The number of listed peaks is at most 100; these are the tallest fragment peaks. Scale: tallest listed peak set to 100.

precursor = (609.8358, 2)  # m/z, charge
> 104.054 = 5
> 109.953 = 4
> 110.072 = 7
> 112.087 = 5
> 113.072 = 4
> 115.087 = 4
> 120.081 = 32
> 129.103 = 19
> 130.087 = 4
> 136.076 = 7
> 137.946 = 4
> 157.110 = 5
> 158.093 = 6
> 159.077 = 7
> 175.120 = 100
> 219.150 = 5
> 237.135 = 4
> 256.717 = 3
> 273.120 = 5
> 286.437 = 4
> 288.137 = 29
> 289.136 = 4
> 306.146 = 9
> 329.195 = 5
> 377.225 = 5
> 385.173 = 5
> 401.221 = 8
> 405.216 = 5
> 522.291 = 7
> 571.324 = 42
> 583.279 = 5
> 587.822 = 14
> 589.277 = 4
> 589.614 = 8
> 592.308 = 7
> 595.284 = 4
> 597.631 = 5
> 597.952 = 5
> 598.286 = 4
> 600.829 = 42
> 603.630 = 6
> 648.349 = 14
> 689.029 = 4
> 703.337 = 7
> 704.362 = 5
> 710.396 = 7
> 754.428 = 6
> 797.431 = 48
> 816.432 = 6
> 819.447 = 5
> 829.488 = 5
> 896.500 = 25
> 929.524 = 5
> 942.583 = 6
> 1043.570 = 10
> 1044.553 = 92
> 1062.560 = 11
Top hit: GTFVSRPALDR, probability 0.99
Molecular formula: C53H87N17O16
Calculated mass: 1217.6517 Da
Share of listed intensity explained: 70%
Bonds covered: 7 of 10
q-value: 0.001
Neutral mass: 1217.657 Da
Residues whose order the peaks leave open: G1-T2, S5-R6, P7-A8
Annotated peaks: R-NH3 immonium at 112.087; F immonium at 120.081; y1-H2O at 157.110; y1-NH3 at 158.093; b2 at 159.077; y1 at 175.120; y2-NH3 at 273.120; b3-H2O at 288.137; b3 at 306.146; b4 at 405.216; y9-NH3(2+) at 522.291; y5 at 571.324; parent-H2O(2+) at 600.829; b6 at 648.349; y6-NH3 at 710.396; y7-NH3 at 797.431; b8 at 816.432; y8-NH3 at 896.500; b9 at 929.524; y9-NH3 at 1043.570; b10 at 1044.553

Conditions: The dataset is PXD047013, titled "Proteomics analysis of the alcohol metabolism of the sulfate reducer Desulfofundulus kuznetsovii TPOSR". Biological source: Desulfofundulus sp. TPOSR. Conditions of this sample: strain: TPOSR (DSM 110707); genome: GCF_011393055.1; material: cells; treatment: lactate (20 mM) as electron donor; time: mid-exponential phase. Digest: trypsin. Data were collected with HCD fragmentation on Orbitrap Exploris 480.